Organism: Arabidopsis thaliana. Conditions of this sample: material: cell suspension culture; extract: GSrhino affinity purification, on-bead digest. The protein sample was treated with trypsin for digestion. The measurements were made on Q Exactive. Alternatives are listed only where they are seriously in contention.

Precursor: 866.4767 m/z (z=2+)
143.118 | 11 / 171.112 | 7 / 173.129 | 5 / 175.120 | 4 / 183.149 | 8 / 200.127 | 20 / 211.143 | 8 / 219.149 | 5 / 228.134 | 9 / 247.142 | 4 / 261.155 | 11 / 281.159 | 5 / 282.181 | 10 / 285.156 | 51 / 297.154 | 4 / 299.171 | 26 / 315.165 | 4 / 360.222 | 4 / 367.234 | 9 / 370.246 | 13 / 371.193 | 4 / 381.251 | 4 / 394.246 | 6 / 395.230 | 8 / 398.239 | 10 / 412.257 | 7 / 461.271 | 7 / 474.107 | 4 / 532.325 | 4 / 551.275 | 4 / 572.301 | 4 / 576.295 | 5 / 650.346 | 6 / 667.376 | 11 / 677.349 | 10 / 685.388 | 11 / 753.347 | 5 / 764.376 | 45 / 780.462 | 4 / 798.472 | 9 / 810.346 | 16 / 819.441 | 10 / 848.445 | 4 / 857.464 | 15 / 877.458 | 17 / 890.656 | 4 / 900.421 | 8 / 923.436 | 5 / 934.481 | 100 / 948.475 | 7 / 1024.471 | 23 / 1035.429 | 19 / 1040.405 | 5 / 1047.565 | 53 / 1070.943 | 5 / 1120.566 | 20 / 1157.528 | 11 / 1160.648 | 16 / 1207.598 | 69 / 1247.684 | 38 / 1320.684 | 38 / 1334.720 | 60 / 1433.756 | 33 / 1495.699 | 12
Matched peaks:
261.155	y2+
360.222	y3+
461.271	y4+
576.295	y5+
677.349	y6+
764.376	y7+
877.458	y8+
934.481	y9+
1047.565	y10+
1160.648	y11+
1247.684	y12+
1334.720	y13+
171.112	b2+
285.156	b3+
398.239	b4+
572.301	b6+
685.388	b7+
798.472	b8+
667.376	b7-H2O+
780.462	b8-H2O+
143.118	a2+
370.246	a4+
857.464	p-H2O++
228.134	int NI
297.154	int NIS-H2O
315.165	int NIS
Potential peptides:
  AVNISSLLGISTDTVNK (99%)
Mods: none
Molecular formula: C74H130N20O27
Theoretical neutral mass: 1730.9414 Da
Mass error: -1.5 ppm
Order not shown by the fragments: A1-V2, N16-K17